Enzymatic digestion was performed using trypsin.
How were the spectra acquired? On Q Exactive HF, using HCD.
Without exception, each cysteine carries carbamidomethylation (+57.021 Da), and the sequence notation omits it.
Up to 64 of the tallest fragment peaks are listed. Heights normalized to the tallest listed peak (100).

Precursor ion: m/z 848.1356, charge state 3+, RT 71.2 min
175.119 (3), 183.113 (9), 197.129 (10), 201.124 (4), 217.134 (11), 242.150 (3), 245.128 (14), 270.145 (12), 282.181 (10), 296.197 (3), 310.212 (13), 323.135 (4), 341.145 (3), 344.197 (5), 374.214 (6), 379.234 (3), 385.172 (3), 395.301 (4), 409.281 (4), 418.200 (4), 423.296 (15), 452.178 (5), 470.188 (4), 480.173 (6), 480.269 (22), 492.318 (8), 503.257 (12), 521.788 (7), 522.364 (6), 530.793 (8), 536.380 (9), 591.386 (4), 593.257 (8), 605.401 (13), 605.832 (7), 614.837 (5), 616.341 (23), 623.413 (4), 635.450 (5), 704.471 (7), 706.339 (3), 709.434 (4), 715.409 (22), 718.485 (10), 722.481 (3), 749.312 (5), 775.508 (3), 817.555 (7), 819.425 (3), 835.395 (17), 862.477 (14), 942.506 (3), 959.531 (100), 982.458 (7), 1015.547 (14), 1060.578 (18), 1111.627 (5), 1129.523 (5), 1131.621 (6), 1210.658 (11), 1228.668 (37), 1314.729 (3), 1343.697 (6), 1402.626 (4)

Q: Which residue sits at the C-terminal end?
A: That is arginine (R).

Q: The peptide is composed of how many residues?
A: 24 residues in total.

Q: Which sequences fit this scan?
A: VTVPVLLLGGSYDPATPFVLEQAR
Estimated confidence: very strong
Runners-up: none

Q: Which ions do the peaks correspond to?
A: {"y1": 175.119, "b2-H2O": 183.113, "internal VP": 197.129, "b2": 201.124, "internal PF-CO": 217.134, "internal PF": 245.128, "internal PAT": 270.145, "b3-H2O": 282.181, "internal VPV": 296.197, "internal PVL": 310.212, "internal PFV": 344.197, "y3": 374.214, "b4-H2O": 379.234, "internal DPAT": 385.172, "internal VPVL": 409.281, "internal PVLL": 423.296, "y8++": 480.269, "y4": 503.257, "y9-H2O++": 521.788, "y9++": 530.793, "internal PVLLL": 536.380, "b6-H2O": 591.386, "y11-H2O++": 605.832, "y11++": 614.837, "y5": 616.341, "b7-H2O": 704.471, "y6": 715.409, "b7": 722.481, "b8-H2O": 817.555, "y7": 862.477, "y8-NH3": 942.506, "y8": 959.531, "y9": 1060.578, "y10": 1131.621, "y11-H2O": 1210.658, "y11": 1228.668, "b13": 1314.729, "y12": 1343.697}

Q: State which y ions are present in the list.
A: y1, y3, y4, y5, y6, y7, y8, y9, y10, y11 and y12.

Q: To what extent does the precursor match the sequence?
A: The calculated m/z equals 848.1354; accordingly, the error equals +0.3 ppm.